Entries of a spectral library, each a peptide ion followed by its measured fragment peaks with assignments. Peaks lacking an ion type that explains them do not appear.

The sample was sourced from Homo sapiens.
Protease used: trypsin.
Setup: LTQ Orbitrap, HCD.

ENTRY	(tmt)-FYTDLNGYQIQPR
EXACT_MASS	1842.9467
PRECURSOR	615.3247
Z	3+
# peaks
112.087; 5% "imm R-17"
120.081; 15% "imm F"
136.076; 78% "imm Y"
158.092; 9% "y1-17"
172.072; 5% "NG internal"
175.119; 22% "y1"
193.097; 11% "GY-28 internal"
214.155; 5% "QI-28 internal"
221.092; 3% "GY internal"
230.170; 45% "cleaved tag"
242.150; 5% "QI internal"
255.146; 22% "y2-17"
272.172; 36% "y2"
292.130; 5% "YQ internal"
335.136; 4% "NGY internal"
349.151; 5% "GYQ internal"
349.244; 10% "a1"
377.239; 25% "b1"
382.220; 3% "y3-18"
383.202; 4% "y3-17"
400.230; 16% "y3"
512.306; 6% "a2"
513.314; 30% "y4"
540.303; 19% "b2"
613.356; 3% "a3"
623.338; 7% "b3-18"
624.346; 15% "y5-17"
641.373; 34% "y5"
738.370; 4% "b4-18"
756.377; 100% "b4"
804.436; 8% "y6"
861.458; 13% "y7"
869.460; 13% "b5"
958.477; 3% "y8-17"
975.500; 7% "y8"
983.506; 5% "b6"
1040.525; 8% "b7"
END
Match confidence: high, 99%

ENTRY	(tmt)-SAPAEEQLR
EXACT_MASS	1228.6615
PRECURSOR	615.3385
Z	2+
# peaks
112.087; 5% "imm R-17"
158.093; 12% "y1-17"
175.119; 27% "y1"
230.170; 100% "cleaved tag"
289.208; 9% "a1"
298.141; 7% "PAE internal"
317.203; 15% "b1"
360.245; 11% "a2"
388.240; 20% "b2"
416.262; 10% "y3"
545.305; 10% "y4"
555.242; 6% "PAEEQ internal"
556.328; 12% "b4"
657.375; 4% "a5"
685.370; 19% "b5"
814.414; 14% "b6"
842.434; 14% "y7"
913.477; 8% "y8"
942.474; 8% "b7"
END
Match confidence: high, 99%

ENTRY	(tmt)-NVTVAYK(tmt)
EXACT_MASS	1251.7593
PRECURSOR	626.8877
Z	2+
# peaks
136.076; 5% "imm Y"
201.123; 2% "VT internal"
230.170; 100% "cleaved tag"
272.161; 2% "TVA internal"
316.219; 16% "a1"
344.213; 63% "b1"
376.276; 36% "y1"
415.287; 22% "a2"
443.282; 30% "b2"
516.337; 4% "a3"
526.320; 7% "b3-18"
539.339; 31% "y2"
544.330; 46% "b3"
610.377; 34% "y3"
615.402; 8% "a4"
618.377; 6% "prec-17(2+)"
643.398; 26% "b4"
686.440; 3% "a5"
697.409; 2% "b5-17"
709.445; 15% "y4"
714.435; 26% "b5"
792.479; 2% "y5-18"
810.492; 24% "y5"
849.504; 2% "a6"
877.500; 7% "b6"
909.564; 8% "y6"
END
Match confidence: high, 99%

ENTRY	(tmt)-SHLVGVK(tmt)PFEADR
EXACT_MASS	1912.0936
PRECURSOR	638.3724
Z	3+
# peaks
110.071; 33% "imm H"
112.087; 5% "imm R-17"
158.093; 7% "y1-17"
175.119; 64% "y1"
217.134; 5% "PF-28 internal"
223.156; 7% "HL-28 internal"
227.635; 4% "b2(2+)"
230.170; 100% "cleaved tag"
245.129; 5% "PF internal"
251.151; 7% "HL internal"
289.208; 10% "a1"
317.202; 20% "b1"
361.183; 12% "y3"
362.221; 4% "b5(2+)"
374.172; 4% "PFE internal"
426.266; 9% "a2"
436.250; 5% "b2-18"
454.261; 37% "b2"
514.355; 9% "GVK(tmt) internal"
539.352; 7% "a3"
567.346; 22% "b3"
590.386; 13% "b7(2+)"
613.423; 5% "VGVK(tmt) internal"
624.351; 8% "y9(2+)"
666.415; 11% "b4"
673.885; 9% "y10(2+)"
717.321; 4% "y6-17"
723.436; 10% "b5"
730.423; 6% "y11(2+)"
734.346; 21% "y6"
798.957; 5% "y12(2+)"
822.506; 7% "b6"
869.990; 7% "b12(2+)"
1247.695; 12% "y9"
1346.768; 7% "y10"
1459.855; 4% "y11"
END
Match confidence: high, 99%

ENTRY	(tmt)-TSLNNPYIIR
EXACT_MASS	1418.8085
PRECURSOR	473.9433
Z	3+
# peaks
112.087; 13% "imm R-17"
136.076; 16% "imm Y"
158.093; 24% "y1-17"
175.119; 68% "y1"
230.170; 100% "cleaved tag"
233.129; 19% "PY-28 internal"
261.124; 19% "PY internal"
271.177; 17% "y2-17"
288.203; 43% "y2"
303.223; 7% "a1"
331.219; 23% "b1"
374.208; 8% "PYI internal"
390.255; 12% "a2"
400.239; 14% "b2-18"
401.287; 29% "y3"
418.250; 61% "b2"
503.339; 14% "a3"
513.325; 5% "b3-18"
531.334; 30% "b3"
547.323; 7% "y4-17"
564.351; 41% "y4"
617.382; 9% "a4"
645.378; 37% "b4"
661.405; 38% "y5"
742.394; 7% "b5-17"
759.419; 9% "b5"
END
Match confidence: high, 99%

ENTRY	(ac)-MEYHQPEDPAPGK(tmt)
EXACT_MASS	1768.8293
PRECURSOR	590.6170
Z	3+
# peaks
110.071; 91% "imm H"
136.076; 12% "imm Y"
146.064; 12% "a1"
174.058; 14% "b1"
226.119; 5% "QP internal"
230.170; 77% "cleaved tag"
245.077; 4% "ED internal"
265.679; 46% "y3(2+)"
266.125; 19% "HQ internal"
273.135; 4% "YH-28 internal"
301.130; 7% "YH internal"
303.101; 13% "b2"
342.130; 6% "PED internal"
376.276; 74% "y1"
412.161; 5% "EYH-18 internal"
429.189; 12% "YHQ internal"
430.173; 4% "EYH internal"
433.298; 87% "y2"
530.350; 100% "y3"
558.231; 7% "EYHQ internal"
575.228; 11% "a4"
603.223; 17% "b4"
731.282; 29% "b5"
1072.408; 8% "b8"
END
Match confidence: high, 99%